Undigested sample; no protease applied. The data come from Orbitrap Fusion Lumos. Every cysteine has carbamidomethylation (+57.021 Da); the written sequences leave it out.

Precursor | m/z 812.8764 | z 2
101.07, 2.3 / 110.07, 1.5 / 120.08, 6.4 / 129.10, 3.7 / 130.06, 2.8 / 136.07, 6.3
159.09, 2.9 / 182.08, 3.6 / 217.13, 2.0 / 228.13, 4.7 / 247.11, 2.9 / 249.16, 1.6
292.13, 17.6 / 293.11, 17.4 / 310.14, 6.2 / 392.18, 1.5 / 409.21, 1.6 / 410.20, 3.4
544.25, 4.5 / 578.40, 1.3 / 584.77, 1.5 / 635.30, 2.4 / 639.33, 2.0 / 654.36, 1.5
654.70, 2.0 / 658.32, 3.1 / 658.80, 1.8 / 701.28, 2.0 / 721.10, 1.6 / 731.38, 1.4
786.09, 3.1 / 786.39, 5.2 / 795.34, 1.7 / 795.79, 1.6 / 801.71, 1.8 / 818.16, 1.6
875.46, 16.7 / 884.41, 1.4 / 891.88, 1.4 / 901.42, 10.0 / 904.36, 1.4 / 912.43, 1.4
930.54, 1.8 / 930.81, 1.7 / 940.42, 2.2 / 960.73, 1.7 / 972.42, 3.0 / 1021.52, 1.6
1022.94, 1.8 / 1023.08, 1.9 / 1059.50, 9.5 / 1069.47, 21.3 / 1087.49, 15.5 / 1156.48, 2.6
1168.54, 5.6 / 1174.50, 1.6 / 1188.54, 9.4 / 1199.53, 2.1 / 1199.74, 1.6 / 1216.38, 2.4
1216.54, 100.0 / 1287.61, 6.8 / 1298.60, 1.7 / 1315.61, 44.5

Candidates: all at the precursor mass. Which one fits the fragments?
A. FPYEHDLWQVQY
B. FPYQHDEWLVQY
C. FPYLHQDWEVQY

Option C, FPYLHQDWEVQY. Matched b and y fragment ions: 6 for A, 6 for B and 10 for C.

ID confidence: 99%
Fragment ions: [(182.08, "y(1)"), (310.14, "y(2)"), (409.21, "y(3)"), (786.39, "b(6)"), (901.42, "b(7)"), (1087.49, "b(8)"), (544.25, "b(8)++"), (1216.54, "b(9)"), (1315.61, "b(10)"), (658.32, "b(10)++"), (292.13, "y(2)-H2O"), (293.11, "y(2)-NH3"), (392.18, "y(3)-NH3"), (217.13, "a(2)"), (1059.50, "a(8)"), (1188.54, "a(9)"), (1287.61, "a(10)"), (228.13, "int(VQ)"), (639.33, "int(PYLHQ)"), (101.07, "Q immonium"), (110.07, "H immonium"), (120.08, "F immonium"), (136.07, "Y immonium"), (159.09, "W immonium")]